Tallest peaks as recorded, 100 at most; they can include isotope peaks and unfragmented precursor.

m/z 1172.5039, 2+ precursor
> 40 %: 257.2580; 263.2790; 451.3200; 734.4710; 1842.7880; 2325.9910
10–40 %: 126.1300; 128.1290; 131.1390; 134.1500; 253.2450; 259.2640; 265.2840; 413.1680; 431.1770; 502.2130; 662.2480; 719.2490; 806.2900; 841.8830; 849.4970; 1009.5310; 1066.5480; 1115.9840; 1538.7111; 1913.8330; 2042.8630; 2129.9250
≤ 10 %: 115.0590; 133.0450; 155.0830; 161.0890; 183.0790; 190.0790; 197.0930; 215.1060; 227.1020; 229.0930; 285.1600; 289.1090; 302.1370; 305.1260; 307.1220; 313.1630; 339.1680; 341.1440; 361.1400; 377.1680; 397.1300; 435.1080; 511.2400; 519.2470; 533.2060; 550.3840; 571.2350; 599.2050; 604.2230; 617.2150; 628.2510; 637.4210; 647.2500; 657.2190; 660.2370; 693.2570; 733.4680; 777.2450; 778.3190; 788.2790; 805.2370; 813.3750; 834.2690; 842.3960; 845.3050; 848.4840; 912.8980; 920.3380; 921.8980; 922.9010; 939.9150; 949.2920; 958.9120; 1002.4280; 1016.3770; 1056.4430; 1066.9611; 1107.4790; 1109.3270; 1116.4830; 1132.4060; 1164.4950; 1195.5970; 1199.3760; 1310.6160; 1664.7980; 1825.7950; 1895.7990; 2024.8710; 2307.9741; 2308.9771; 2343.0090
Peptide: (ac)-ATSEAC(cam)GSGGNDEGC(cam)DPSVK(tmtpro)
Confidence: high
PTMs: acetylation on the N-terminus, carbamidomethylation on C6, carbamidomethylation on C15 and a TMTpro tag on K20 | Chemical formula: C85[13C]7H147N25[15N]2O40S2 | Intensity explained: 63% | Backbone bonds with an ion: 18 of 19 | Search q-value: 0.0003 | Source protein: Cytochrome b5 type B (LOC113836502, A0A8C2LQD7) | Protein's organism: Cricetulus griseus | Order not shown by the fragments: none
What each peak is: {"126.1300": "tag reporter", "128.1290": "tag reporter", "131.1390": "tag reporter", "134.1500": "tag reporter", "197.0930": "b2-H2O", "215.1060": "b2", "229.0930": "internal-GGN", "302.1370": "b3", "413.1680": "b4-H2O", "431.1770": "b4", "451.3200": "y1", "502.2130": "b5", "550.3840": "y2", "637.4210": "y3", "662.2480": "b6", "734.4710": "y4", "788.2790": "b8-H2O", "806.2900": "b8", "813.3750": "y13²⁺", "841.8830": "y14²⁺", "845.3050": "b9-H2O", "849.4970": "y5", "912.8980": "y15-H2O²⁺", "920.3380": "b10", "921.8980": "y15²⁺", "1009.5310": "y6", "1016.3770": "b11-H2O", "1056.4430": "y18-H2O²⁺", "1066.5480": "y7", "1107.4790": "y19-NH3²⁺", "1115.9840": "y19²⁺", "1116.4830": "y19²⁺+i", "1195.5970": "y8", "1310.6160": "y9", "1538.7111": "y12", "1825.7950": "y15-NH3", "1842.7880": "y15", "1895.7990": "y16-H2O", "1913.8330": "y16", "2024.8710": "y17-H2O", "2042.8630": "y17", "2129.9250": "y18"}

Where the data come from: The specimen is from Cricetulus griseus. Sample details: run type: fraction series; strain: CHO-K1 GS; material: cells; extract: tryptic peptides, high pH reversed-phase fraction; fraction: fraction 1. The protein sample was treated with trypsin for digestion. Instrument used: timsTOF Pro.